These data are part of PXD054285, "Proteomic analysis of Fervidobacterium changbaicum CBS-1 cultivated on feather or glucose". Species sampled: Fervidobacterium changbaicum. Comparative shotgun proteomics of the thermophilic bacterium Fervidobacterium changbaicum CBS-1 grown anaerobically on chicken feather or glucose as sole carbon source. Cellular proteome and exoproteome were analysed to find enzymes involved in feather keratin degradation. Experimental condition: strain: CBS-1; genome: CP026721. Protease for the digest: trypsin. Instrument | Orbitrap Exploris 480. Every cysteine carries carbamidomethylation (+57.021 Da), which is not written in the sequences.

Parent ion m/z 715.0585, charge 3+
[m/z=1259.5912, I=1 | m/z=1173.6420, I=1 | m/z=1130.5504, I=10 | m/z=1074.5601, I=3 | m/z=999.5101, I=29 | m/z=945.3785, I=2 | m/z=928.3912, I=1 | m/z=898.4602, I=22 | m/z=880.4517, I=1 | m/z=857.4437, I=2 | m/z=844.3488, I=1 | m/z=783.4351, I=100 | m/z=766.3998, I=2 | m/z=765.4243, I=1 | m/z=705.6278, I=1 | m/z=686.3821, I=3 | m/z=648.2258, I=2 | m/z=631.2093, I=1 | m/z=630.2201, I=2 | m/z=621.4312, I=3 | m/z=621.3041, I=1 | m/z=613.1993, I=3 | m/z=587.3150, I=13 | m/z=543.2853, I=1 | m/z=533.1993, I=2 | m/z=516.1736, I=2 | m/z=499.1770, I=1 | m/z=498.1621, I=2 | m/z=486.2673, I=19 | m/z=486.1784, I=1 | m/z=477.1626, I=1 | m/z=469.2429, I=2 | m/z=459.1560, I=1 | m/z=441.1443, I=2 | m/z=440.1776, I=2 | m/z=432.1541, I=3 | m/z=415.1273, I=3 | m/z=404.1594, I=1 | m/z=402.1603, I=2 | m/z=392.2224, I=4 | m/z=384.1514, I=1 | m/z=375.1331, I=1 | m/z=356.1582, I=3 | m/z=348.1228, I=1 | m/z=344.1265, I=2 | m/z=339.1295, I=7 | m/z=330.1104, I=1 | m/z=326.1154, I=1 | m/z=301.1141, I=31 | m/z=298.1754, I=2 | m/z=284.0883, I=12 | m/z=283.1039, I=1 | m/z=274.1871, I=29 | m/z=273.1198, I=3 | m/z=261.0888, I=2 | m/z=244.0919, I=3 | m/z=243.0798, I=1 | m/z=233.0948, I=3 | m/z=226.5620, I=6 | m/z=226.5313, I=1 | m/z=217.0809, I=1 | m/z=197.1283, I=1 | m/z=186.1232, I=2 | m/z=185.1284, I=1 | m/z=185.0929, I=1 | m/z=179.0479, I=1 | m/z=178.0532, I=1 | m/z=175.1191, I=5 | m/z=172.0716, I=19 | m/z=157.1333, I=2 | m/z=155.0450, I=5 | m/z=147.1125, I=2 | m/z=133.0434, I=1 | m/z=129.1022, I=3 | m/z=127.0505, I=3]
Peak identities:
- y1 +K, 147.11
- y9, 1074.56
- y10 +V, 1173.64
- y10++, 587.32
- b2 +AL, 185.13
- b9, 857.44
- y1-H2O, 129.10
- b17-NH3++, 898.46
- a2, 157.13
Ranking:
- ALGKQTGNSLVEEDKIELAK 90%
Monoisotopic mass: 2142.1532 Da
Explained intensity: 12%
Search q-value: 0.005
Precursor neutral mass: 2142.154 Da